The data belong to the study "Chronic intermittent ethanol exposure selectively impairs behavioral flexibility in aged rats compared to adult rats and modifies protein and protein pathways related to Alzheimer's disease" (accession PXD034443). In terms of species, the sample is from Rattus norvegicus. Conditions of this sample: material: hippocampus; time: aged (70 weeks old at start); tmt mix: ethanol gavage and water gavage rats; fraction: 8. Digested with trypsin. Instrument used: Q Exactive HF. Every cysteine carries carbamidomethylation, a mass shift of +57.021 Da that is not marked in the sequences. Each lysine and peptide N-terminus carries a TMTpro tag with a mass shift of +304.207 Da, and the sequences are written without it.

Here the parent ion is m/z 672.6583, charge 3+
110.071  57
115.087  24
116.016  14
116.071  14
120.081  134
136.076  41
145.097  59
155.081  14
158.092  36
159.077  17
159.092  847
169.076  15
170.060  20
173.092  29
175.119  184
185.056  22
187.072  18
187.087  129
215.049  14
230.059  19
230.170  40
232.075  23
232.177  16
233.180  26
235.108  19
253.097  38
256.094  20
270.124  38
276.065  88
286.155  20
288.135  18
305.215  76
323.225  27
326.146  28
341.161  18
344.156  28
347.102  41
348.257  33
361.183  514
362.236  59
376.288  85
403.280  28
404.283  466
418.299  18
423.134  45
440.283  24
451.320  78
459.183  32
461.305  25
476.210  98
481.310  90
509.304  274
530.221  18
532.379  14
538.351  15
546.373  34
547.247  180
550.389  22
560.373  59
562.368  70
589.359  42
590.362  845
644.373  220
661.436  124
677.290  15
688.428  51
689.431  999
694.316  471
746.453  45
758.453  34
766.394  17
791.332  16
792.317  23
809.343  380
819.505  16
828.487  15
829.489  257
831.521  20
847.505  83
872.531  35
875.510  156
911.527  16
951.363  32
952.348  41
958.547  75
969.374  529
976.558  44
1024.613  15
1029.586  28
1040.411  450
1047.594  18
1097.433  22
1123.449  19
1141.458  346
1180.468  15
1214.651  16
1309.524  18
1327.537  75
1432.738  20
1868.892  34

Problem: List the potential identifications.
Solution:
1) VWVWTACDFADGER	confident

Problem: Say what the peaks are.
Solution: 175.119: y(1) | 361.183: y(3) | 476.210: y(4) | 547.247: y(5) | 694.316: y(6) | 809.343: y(7) | 969.374: y(8) | 1040.411: y(9) | 1141.458: y(10) | 1327.537: y(11) | 404.283: b(1) | 590.362: b(2) | 689.431: b(3) | 875.510: b(4) | 976.558: b(5) | 1047.594: b(6) | 158.092: y(1)-NH3 | 286.155: y(2)-H2O | 344.156: y(3)-NH3 | 459.183: y(4)-NH3 | 530.221: y(5)-NH3 | 677.290: y(6)-NH3 | 791.332: y(7)-H2O | 792.317: y(7)-NH3 | 951.363: y(8)-H2O | 952.348: y(8)-NH3 | 1123.449: y(10)-H2O | 1309.524: y(11)-H2O | 958.547: b(5)-H2O | 1029.586: b(6)-H2O | 376.288: a(1) | 562.368: a(2) | 661.436: a(3) | 145.097: int. TA-CO | 155.081: int. TA-H2O | 159.077: int. AD-CO | 173.092: int. TA | 187.072: int. AD | 232.075: int. AC | 270.124: int. WT-H2O | 276.065: int. CD | 288.135: int. WT | 347.102: int. ACD | 423.134: int. CDF | 120.081: immonium F | 159.092: immonium W | 305.215: whole tag